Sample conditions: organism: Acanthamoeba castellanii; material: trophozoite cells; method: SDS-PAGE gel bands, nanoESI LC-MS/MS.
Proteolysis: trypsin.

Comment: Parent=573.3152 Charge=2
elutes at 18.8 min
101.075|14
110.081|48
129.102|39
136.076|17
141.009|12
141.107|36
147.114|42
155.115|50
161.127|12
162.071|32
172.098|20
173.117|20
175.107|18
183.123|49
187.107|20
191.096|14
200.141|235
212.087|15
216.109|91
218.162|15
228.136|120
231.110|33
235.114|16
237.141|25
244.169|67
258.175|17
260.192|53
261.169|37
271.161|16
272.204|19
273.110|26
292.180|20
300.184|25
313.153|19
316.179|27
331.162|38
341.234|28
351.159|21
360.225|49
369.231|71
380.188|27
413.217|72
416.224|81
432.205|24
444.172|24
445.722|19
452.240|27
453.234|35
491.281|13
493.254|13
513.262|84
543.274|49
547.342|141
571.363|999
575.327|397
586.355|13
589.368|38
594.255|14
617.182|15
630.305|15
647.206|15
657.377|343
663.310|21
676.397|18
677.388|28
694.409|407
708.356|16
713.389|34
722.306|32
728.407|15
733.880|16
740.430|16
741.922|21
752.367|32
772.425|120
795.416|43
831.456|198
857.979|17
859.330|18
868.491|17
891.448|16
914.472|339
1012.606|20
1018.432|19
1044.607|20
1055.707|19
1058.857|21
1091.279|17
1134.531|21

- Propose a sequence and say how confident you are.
  TNVHFFRPK - 0.90

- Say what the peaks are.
  129.102 (y1-H2O); 147.114 (y1); 244.169 (y2); 416.224 (y6^2+); 452.240 (b4); 547.342 (y4); 677.388 (y5-NH3); 694.409 (y5); 831.456 (y6); 1044.607 (y8)

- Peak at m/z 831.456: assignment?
  What appears at m/z 831.456 is y6, namely the last 6 residues (HFFRPK), charge 1+.

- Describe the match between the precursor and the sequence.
  Using the theoretical m/z of 573.3144, one obtains an error of +1.5 ppm.

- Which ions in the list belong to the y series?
  y1, y2, y4, y5, y6 and y8.

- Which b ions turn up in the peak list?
  b4.